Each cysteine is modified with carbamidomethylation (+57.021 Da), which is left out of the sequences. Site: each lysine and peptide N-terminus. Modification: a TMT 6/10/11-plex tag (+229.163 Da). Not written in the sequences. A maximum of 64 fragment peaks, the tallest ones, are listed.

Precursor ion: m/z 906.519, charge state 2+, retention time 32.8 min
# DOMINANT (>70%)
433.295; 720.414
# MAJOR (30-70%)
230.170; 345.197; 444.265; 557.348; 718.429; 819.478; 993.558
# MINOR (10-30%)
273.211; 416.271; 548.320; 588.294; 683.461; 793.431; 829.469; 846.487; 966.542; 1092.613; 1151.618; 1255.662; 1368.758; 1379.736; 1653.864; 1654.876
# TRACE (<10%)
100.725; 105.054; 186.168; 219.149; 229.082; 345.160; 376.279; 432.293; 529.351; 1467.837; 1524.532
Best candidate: DVLYVFQGIDGK (prob. 99%)
Modified residues: only the fixed ones | Molecular formula: C79[13C]8H136N16[15N]2O23 | Share of listed intensity explained: 79% | Cleavages seen: 11 of 11 | Protein: Tubulin gamma complex component 3 (TUBGCP3, A0A8V0YDA9) | Location: 353-364 | Organism: Gallus gallus | Measured neutral mass: 1811.023 Da | Order taken from the database: none
Annotated peaks: 230.170 (tag ion); 345.197 (b1); 376.279 (y1); 416.271 (a2); 433.295 (y2); 444.265 (b2); 529.351 (a3); 548.320 (y3); 557.348 (b3); 718.429 (y5); 720.414 (b4); 819.478 (b5); 829.469 (y6-NH3); 846.487 (y6); 966.542 (b6); 993.558 (y7); 1092.613 (y8); 1151.618 (b8); 1368.758 (y10); 1379.736 (b10); 1467.837 (y11)

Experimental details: The sample was taken from Gallus gallus. The protease here was trypsin. Spectra from Q Exactive Plus, fragmentation method HCD.